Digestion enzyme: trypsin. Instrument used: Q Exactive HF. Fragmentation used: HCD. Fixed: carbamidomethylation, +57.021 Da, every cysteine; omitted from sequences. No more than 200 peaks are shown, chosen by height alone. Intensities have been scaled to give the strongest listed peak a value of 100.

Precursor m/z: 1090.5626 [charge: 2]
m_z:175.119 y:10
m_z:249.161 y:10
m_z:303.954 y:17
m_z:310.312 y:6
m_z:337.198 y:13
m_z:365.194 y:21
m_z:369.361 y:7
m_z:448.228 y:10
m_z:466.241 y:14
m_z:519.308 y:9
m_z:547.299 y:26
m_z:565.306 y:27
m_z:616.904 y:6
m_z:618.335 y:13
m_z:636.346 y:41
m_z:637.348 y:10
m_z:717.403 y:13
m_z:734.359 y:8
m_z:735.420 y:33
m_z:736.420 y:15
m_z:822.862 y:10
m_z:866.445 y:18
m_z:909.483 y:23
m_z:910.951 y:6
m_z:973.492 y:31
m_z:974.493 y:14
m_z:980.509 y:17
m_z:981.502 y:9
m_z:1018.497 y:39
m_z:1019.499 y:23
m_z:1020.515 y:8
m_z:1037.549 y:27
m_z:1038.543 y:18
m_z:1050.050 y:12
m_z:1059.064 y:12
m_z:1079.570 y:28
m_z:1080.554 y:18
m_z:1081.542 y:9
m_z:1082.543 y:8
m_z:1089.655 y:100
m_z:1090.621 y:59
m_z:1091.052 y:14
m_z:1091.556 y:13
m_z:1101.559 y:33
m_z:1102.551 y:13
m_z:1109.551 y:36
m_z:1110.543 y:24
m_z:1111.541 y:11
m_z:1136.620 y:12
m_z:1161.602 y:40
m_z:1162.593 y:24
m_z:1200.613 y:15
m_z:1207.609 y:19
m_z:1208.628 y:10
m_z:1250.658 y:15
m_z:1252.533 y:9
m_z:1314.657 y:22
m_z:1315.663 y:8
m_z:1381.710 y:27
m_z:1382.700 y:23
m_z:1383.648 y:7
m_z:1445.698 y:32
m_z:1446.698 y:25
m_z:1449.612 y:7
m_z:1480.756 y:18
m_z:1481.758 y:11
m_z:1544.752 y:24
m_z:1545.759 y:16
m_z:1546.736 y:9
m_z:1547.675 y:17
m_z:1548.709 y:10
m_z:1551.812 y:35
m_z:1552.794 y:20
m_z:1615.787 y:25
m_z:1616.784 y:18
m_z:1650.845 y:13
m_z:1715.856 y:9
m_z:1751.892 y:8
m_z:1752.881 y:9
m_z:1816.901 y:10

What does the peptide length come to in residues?
23 residues.

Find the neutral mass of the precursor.
2179.111 Da, from (m/z − 1.00728) × 2.

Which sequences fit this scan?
{"GGLHTVAVMNVGAPAAGM[+15.9949]NAAVR": "high, 99%"}

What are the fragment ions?
y1 at 175.119 | y7 at 734.359 | y10 at 973.492 | y12 at 1101.559 | y13 at 1200.613 | y14 at 1314.657 | y15 at 1445.698 | y16 at 1544.752 | y17 at 1615.787 | b4 at 365.194 | b5 at 466.241 | b6 at 565.306 | b7 at 636.346 | b8 at 735.420 | b9 at 866.445 | b10 at 980.509 | b11 at 1079.570 | b13 at 1207.609 | y10-CH4SO at 909.483 | y12-CH4SO at 1037.549 | y13-CH4SO at 1136.620 | y14-CH4SO at 1250.658 | y17-CH4SO at 1551.812 | b5-H2O at 448.228 | b6-H2O at 547.299 | b7-H2O at 618.335 | b8-H2O at 717.403 | a4 at 337.198 | prec-H2O(2+) at 1081.542 | b7 13C at 637.348 | b8 13C at 736.420 | y10 13C at 974.493 | y14 13C at 1315.663 | y15 13C at 1446.698 | y16 13C at 1545.759 | y17 13C at 1616.784

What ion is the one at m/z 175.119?
The signal at m/z 175.119 corresponds to y1, namely the last residue (R), charge 1+.

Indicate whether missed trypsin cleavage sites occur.
Count: 0.